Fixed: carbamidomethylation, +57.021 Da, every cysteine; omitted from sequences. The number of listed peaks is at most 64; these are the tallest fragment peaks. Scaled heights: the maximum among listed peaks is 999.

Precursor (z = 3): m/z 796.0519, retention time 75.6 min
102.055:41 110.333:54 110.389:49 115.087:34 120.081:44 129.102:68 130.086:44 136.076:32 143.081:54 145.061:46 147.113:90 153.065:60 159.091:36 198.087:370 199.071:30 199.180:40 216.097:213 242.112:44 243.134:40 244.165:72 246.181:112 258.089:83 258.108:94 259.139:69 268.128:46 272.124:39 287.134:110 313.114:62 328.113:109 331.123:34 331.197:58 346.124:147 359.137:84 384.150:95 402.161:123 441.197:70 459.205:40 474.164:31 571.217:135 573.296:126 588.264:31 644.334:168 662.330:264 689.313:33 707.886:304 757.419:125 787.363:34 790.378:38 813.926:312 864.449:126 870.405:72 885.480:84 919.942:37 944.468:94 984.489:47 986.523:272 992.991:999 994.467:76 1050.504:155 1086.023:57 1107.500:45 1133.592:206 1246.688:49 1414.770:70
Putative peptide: GSAADPCTPDPVRPFLNSEEVK
Est. probability: 0.90
Other contenders: none
Formula: C102H160N28O36S; Calculated monoisotopic mass: 2385.1271 Da; Matched intensity: 65%; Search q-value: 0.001; Measured neutral mass: 2385.134 Da; Residues whose order the peaks leave open: G1-S2, P9-D10, P11-E20
Peak labels: 147.113 -> y1; 246.181 -> y2; 1414.770 -> y12; 707.886 -> y12++; 813.926 -> y14++; 864.449 -> y15++; 944.468 -> y16++; 992.991 -> y17++; 1050.504 -> y18++; 1086.023 -> y19++; 145.061 -> b2; 216.097 -> b3; 287.134 -> b4; 402.161 -> b5; 129.102 -> y1-H2O; 130.086 -> y1-NH3; 198.087 -> b3-H2O; 384.150 -> b5-H2O; 259.139 -> a4; 790.378 -> precursor-NH3+++; 115.087 -> int. AA-CO; 143.081 -> int. AA; 258.089 -> int. PC; 258.108 -> int. AAD; 313.114 -> int. NSE-H2O; 328.113 -> int. SEE-H2O; 331.123 -> int. NSE; 346.124 -> int. SEE; 359.137 -> int. PCT; 474.164 -> int. DPCT; 571.217 -> int. PCTPD; 102.055 -> imm E; 120.081 -> imm F

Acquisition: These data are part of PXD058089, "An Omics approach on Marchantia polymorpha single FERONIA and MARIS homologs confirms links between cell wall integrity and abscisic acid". Sample origin: Marchantia polymorpha. The sample: run type: fraction series; material: thallus with rhizoids; pooled conditions: Tak-1, Tak-2, Mpfer-1, Mpmri-1; extract: strong cation exchange fractionation; fraction: SCX fraction 6. The proteins had been digested by trypsin. MS/MS on Q Exactive Plus, fragmentation by HCD.